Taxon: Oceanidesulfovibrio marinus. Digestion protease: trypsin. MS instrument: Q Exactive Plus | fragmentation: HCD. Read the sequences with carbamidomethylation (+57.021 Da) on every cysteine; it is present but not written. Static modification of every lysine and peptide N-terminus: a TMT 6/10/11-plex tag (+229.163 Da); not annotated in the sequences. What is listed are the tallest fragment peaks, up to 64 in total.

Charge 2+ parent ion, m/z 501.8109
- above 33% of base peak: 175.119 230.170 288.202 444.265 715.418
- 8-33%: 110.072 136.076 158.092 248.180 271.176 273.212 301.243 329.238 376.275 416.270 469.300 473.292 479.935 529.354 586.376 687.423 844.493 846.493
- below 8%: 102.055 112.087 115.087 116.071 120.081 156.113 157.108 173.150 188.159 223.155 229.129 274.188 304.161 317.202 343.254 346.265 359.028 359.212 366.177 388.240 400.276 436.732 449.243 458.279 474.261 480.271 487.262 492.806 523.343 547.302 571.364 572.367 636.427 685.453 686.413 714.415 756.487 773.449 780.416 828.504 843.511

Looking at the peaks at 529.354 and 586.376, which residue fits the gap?
The separation is 57.022, consistent with glycine (G) at residue mass 57.021.

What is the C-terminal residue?
R, that is, arginine.

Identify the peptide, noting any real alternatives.
SVLGEIR
Estimated probability: 99%

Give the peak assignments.
* 288.202 = y2
* 175.119 = y1
* 230.170 = cleaved tag
* 715.418 = b5
* 158.092 = y1-NH3
* 687.423 = a5
* 586.376 = b4
* 416.270 = b2
* 529.354 = b3
* 271.176 = y2-NH3
* 492.806 = prec-H2O^2
* 317.202 = b1
* 112.087 = Imm-R-NH3
* 828.504 = b6
* 474.261 = y4
* 102.055 = Imm-E
* 686.413 = y6
* 157.108 = y1-H2O

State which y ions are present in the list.
y1, y2, y4 and y6.

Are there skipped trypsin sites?
No missed cleavages.

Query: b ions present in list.
b1, b2, b3, b4, b5 and b6.

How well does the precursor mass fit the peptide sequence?
Using the theoretical m/z of 501.8109, one obtains an error of 0.0 ppm.